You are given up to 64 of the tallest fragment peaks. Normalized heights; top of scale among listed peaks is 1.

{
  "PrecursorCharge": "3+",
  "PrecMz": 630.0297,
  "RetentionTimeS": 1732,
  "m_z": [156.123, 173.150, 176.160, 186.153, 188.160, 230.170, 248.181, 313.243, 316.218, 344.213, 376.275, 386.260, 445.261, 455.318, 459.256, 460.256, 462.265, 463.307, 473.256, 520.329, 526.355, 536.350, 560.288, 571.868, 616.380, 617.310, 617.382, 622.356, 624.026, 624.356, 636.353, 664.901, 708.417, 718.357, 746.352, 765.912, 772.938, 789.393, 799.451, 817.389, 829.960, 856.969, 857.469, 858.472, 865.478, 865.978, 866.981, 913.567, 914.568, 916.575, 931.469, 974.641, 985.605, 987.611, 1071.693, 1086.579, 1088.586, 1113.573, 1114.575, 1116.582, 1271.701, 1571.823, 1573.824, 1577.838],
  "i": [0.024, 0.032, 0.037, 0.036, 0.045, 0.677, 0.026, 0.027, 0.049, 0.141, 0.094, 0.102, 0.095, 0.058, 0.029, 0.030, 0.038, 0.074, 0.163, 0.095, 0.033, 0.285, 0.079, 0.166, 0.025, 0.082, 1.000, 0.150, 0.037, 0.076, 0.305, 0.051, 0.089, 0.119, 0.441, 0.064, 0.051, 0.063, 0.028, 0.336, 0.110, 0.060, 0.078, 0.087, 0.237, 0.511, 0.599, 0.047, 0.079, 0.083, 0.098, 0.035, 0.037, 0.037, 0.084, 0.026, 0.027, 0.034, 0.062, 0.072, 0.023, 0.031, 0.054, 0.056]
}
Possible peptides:
  [TMT6plex]-NESGEAPK[TMT6plex]PGSK[TMT6plex] (confidence 0.99)
Mass error: +0.1 ppm; Share of listed intensity explained: 61%; Bond coverage: 11 of 11; Order taken from the database: none
Fragment ions: cleaved tag at 230.170; a1 at 316.218; b1 at 344.213; y1 at 376.275; a2 at 445.261; internal-PK[TMT6plex] at 455.318; y2 at 463.307; b2 at 473.256; y3 at 520.329; internal-APK[TMT6plex] at 526.355; y6++ at 536.350; b3 at 560.288; y7++ at 571.868; b4 at 617.310; y4 at 617.382; prec-H2O+++ at 624.026; prec-NH3+++ at 624.356; b8++ at 636.353; y9++ at 664.901; y10++ at 708.417; a5 at 718.357; b5 at 746.352; y11++ at 772.938; a6 at 789.393; b6 at 817.389; y5 at 974.641; y6 at 1071.693; b8 at 1271.701

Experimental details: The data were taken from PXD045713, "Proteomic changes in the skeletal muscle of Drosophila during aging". Origin (species): Drosophila melanogaster. Conditions of this sample: run type: fraction series; strain: w1118; material: thorax (skeletal muscle), male; mixed conditions: age 1 week and 8 weeks; fraction: 11. The digesting enzyme was trypsin. Spectra were recorded on Orbitrap Fusion using HCD fragmentation.